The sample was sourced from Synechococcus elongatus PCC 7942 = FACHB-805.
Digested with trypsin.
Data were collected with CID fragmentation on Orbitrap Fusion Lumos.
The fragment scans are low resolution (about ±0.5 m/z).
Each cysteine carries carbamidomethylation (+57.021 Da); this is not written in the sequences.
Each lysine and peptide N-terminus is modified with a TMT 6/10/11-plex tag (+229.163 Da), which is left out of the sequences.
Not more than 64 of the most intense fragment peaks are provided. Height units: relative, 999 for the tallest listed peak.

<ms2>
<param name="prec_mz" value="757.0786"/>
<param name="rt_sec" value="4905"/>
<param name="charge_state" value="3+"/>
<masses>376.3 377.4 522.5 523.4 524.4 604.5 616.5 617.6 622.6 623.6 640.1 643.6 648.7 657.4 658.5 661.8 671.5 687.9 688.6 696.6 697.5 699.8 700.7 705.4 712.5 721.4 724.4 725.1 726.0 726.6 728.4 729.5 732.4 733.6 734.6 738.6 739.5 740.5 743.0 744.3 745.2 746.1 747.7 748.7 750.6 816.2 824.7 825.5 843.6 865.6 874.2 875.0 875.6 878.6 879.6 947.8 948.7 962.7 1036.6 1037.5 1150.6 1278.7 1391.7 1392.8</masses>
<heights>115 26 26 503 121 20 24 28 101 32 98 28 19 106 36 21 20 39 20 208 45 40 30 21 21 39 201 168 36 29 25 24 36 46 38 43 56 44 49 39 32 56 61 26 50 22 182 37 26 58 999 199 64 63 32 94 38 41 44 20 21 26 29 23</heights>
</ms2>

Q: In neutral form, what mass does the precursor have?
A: Take the m/z, subtract 1.00728, multiply what remains by 3, and you get 2268.214 Da.

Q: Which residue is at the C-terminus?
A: That is lysine (K).

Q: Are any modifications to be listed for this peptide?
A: None.

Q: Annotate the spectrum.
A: 376.3 -> y(1); 523.4 -> y(2); 622.6 -> y(3); 750.6 -> y(4); 878.6 -> y(5); 617.6 -> y(8)++; 616.5 -> b(4); 1036.6 -> b(7); 1150.6 -> b(8); 1278.7 -> b(9); 640.1 -> b(9)++; 1391.7 -> b(10); 696.6 -> b(10)++; 824.7 -> b(12)++; 874.2 -> b(13)++; 947.8 -> b(14)++; 604.5 -> y(3)-H2O; 377.4 -> y(1) M+1; 524.4 -> y(2) M+1; 623.6 -> y(3) M+1; 879.6 -> y(5) M+1; 1037.5 -> b(7) M+1; 1392.8 -> b(10) M+1

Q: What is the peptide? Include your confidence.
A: DASLQEYNQLQQVFK
Confidence: 0.99

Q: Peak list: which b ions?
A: b4, b7, b8, b9, b10, b12, b13 and b14.

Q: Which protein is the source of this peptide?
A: PipX (Synpcc7942_2061, Q7X386), residues 71 to 85.